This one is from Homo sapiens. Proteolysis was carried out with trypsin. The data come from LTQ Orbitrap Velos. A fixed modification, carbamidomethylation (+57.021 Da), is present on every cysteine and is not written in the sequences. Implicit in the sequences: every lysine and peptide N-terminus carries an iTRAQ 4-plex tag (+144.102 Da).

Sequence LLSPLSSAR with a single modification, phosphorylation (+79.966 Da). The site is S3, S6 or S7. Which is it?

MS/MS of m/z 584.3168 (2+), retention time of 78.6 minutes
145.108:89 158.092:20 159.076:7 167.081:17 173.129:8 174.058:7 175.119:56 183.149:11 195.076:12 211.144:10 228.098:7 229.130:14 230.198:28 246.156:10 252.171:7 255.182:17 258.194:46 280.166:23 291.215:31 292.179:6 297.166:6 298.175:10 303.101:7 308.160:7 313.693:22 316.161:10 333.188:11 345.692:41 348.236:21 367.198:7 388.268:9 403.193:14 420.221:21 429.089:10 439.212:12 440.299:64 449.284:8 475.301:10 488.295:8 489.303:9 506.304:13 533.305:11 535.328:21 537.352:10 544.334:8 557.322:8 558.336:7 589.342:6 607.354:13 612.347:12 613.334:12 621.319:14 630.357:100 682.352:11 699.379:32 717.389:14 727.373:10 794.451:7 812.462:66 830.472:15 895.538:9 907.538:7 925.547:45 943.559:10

The observation of y4 at 420.221, y5 at 533.305 and y6 at 630.357 is consistent with S3 and inconsistent with S6. Looking at y3 at 333.188, y4 at 420.221 and y6 at 630.357, the match is with S3, not with S7. The site of modification is S3; the peptide is LLS[Phospho]PLSSAR.

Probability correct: 0.99
Annotation:
| m/z | ion |
|---|---|
| 145.108 | cleaved tag |
| 158.092 | y1-NH3 |
| 159.076 | internal SA |
| 175.119 | y1 |
| 183.149 | internal PL-CO |
| 211.144 | internal PL |
| 229.130 | y2-NH3 |
| 230.198 | a1 |
| 246.156 | y2 |
| 258.194 | b1 |
| 280.166 | internal PLS-H2O |
| 298.175 | internal PLS |
| 316.161 | y3-NH3 |
| 333.188 | y3 |
| 403.193 | y4-NH3 |
| 420.221 | y4 |
| 440.299 | b3-H3PO4 |
| 533.305 | y5 |
| 535.328 | p-H3PO4++ |
| 537.352 | b4-H3PO4 |
| 612.347 | y6-H2O |
| 613.334 | y6-NH3 |
| 630.357 | y6 |
| 699.379 | y7-H3PO4 |
| 812.462 | y8-H3PO4 |
| 895.538 | b8-H3PO4 |